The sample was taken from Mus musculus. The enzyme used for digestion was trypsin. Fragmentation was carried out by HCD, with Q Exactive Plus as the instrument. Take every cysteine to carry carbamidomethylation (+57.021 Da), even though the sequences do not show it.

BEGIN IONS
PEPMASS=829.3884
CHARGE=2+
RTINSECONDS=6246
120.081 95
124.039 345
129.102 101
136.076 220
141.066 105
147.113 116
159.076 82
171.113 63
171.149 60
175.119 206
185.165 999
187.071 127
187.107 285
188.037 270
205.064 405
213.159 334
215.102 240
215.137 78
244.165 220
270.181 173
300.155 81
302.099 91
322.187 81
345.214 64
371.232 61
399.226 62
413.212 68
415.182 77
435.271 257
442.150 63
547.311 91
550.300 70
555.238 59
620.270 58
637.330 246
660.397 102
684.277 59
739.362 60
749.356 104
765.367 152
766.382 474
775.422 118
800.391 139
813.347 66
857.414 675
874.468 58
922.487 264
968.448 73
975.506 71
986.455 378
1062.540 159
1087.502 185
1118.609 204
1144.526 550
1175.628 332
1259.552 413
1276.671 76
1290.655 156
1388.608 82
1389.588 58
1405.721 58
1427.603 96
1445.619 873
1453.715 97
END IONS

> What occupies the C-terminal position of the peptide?
Arginine [R].

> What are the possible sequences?
VIGEDGTEGYSDLFR
How sure: 99%

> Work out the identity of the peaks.
- y1, 175.119
- y2, 322.187
- y3, 435.271
- y4, 550.300
- y5, 637.330
- y6, 800.391
- y7, 857.414
- y8, 986.455
- y9, 1087.502
- y10, 1144.526
- y11, 1259.552
- y13, 1445.619
- b2, 213.159
- b3, 270.181
- b4, 399.226
- y8-H2O, 968.448
- y13-H2O, 1427.603
- a2, 185.165
- a4, 371.232
- int GT-H2O, 141.066
- int GT, 159.076
- int IG, 171.113
- int GE, 187.071
- int IGE, 300.155
- int GED, 302.099
- int IGED, 415.182
- imm. F, 120.081
- imm. Y, 136.076
Likely interfering peptide: GM(ox)YDGPVFDLTTTPK, 2+, precursor 829.39. Ions: y1 147.113, b2 205.064, y2 244.165, y3 345.214, y5 547.311, y6 660.397, y7 775.422, y8 922.487, y10 1118.609, y11 1175.628, y12 1290.655, y13 1453.715